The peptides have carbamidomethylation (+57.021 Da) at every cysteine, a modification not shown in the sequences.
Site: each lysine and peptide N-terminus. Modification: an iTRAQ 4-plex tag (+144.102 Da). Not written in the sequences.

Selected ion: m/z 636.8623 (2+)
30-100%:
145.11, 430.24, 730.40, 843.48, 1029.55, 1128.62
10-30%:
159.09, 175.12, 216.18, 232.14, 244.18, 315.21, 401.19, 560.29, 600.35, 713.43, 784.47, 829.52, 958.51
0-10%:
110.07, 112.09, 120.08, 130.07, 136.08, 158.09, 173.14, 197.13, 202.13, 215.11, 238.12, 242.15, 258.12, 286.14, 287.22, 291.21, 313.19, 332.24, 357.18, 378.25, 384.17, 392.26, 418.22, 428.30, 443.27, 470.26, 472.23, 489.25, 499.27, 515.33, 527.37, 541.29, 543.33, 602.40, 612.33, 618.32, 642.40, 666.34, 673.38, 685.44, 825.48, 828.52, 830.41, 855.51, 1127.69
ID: VADIGLAAWGR
How sure: 99%
Also possible: none
Modified residues: only the fixed ones; Molecular formula: C55[13C]3H93N16[15N]O15; Bond coverage: 10 of 10; Observed mass: 1271.710 Da; Order not fixed by the main ion series: none
Peak assignments: 112.09 imm. R-NH3; 145.11 intact tag; 158.09 y1-NH3; 159.09 imm. W; 175.12 y1; 215.11 y2-NH3; 216.18 a1; 232.14 y2; 242.15 int(GLA); 244.18 b1; 258.12 int(AW); 286.14 int(DIG); 287.22 a2; 313.19 int(GLAA); 315.21 b2; 357.18 int(ADIG); 401.19 y3-NH3; 418.22 y3; 430.24 b3; 472.23 y4-NH3; 489.25 y4; 515.33 a4; 543.33 b4; 560.29 y5; 600.35 b5; 673.38 y6; 685.44 a6; 713.43 b6; 730.40 y7; 784.47 b7; 843.48 y8; 855.51 b8; 958.51 y9; 1029.55 y10

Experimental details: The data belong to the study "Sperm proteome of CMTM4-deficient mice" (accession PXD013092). Derived from Mus musculus. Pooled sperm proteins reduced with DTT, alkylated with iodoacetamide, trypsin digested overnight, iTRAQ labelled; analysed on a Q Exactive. Sample conditions: material: sperm; itraq mix: Cmtm4 knockout and wild type. The protease used was trypsin. Note that the instrument was Q Exactive.